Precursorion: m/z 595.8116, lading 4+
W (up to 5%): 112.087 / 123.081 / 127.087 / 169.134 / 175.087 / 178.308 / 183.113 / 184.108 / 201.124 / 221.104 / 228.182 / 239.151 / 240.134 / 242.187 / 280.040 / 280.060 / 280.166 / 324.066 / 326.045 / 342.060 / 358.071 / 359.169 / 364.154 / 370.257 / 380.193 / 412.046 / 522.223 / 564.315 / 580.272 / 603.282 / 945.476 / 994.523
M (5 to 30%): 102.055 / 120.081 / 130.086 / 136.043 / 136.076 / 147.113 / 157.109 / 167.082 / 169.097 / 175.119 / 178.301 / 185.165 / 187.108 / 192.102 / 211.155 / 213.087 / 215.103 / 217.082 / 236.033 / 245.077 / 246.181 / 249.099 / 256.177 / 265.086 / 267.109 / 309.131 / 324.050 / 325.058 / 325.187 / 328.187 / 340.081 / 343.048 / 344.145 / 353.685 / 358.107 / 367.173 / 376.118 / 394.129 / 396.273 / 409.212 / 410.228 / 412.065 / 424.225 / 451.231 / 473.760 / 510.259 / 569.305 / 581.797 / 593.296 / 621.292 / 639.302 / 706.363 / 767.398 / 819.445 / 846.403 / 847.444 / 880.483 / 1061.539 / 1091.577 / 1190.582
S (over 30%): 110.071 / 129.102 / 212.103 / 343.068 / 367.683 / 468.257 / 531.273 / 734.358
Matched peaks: 147.113 = y_1 +K, 246.181 = y_2 +V, 409.212 = y_3 +M[Dioxidation], 510.259 = y_4 +T, 639.302 = y_5 +E, 767.398 = y_6 +K, 880.483 = y_7 +I, 994.523 = y_8 +N, 1091.577 = y_9 +P, 256.177 = b_2 +RV, 468.257 = b_4 +PD, 734.358 = b_6 +EH, 367.683 = b_6^2, 847.444 = b_7 +I, 424.225 = b_7^2, 473.760 = b_8^2 +V, 1061.539 = b_9 +D, 531.273 = b_9^2, 1190.582 = b_10 +E, 129.102 = y_1-18, 130.086 = y_1-17, 621.292 = y_5-18, 239.151 = b_2-17, 120.081 = b_2-17^2, 451.231 = b_4-17, 580.272 = b_5-17, 359.169 = b_6-17^2, 228.182 = a_2, 706.363 = a_6, 819.445 = a_7, 184.108 = int PN-28, 187.108 = int VD-28, 212.103 = int PN, 213.087 = int PD, 215.103 = int VD, 217.082 = int DE-28, 242.187 = int IK, 245.077 = int DE, 249.099 = int EH-18, 265.086 = int TM[Dioxidation], 267.109 = int EH, 325.187 = int PNI, 328.187 = int IVD, 344.145 = int VDE, 364.154 = int TM[Dioxidation]V, 376.118 = int ETM[Dioxidation]-18, 380.193 = int EHI, 394.129 = int ETM[Dioxidation], 522.223 = int KETM[Dioxidation], 102.055 = imm(E), 110.071 = imm(H), 112.087 = imm(R-17)
Sequence: RVPDEHIVDEVPNIKETM[Dioxidation]VK (confidence 90%)
Formula: C102H170N28O35S; Monoisotopic mass: 2379.2104 Da; Precursor mass error: +2.9 ppm; Matched intensity: 68%; Cleavages seen: 16 of 19; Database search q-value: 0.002

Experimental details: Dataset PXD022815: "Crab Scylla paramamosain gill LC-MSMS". Organism(s): Scylla paramamosain. Digest: trypsin. Acquisition details: instrument Orbitrap Fusion Lumos, fragmentation HCD.